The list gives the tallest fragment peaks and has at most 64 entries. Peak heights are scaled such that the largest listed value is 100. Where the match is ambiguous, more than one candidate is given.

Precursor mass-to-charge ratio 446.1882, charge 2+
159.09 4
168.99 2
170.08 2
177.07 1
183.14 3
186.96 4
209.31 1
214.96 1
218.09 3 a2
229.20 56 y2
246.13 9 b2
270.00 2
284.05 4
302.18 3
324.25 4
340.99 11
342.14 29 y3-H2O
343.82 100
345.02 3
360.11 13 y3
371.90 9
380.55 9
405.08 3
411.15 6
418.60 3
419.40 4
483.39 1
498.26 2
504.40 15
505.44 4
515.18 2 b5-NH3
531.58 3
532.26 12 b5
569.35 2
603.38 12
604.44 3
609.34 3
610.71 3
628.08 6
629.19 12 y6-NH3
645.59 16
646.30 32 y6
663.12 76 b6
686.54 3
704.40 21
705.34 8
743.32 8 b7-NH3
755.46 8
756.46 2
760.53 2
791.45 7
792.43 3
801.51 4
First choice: NMDGNMPL (99%)
Modified residues: none
Monoisotopic mass: 890.3626 Da
Precursor mass error: -0.9 ppm
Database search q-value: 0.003
From protein: Putative TrmH family tRNA/rRNA methyltransferase YacO (yacO, Q06753)
Protein positions: 186-193
Taxon: Bacillus subtilis
Observed mass: 890.362 Da

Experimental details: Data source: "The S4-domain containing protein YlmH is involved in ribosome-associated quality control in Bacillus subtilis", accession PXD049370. The sample was obtained from Bacillus subtilis subsp. subtilis str. 168. Sample details: strain: 168; material: cells; medium: LB; extract: anti-FLAG affinity pull-down, in-gel tryptic digest. The sample was digested using trypsin. The experiment used Q Exactive Plus as its mass spectrometer. Low-resolution MS/MS; allow 0.5 m/z on fragment masses.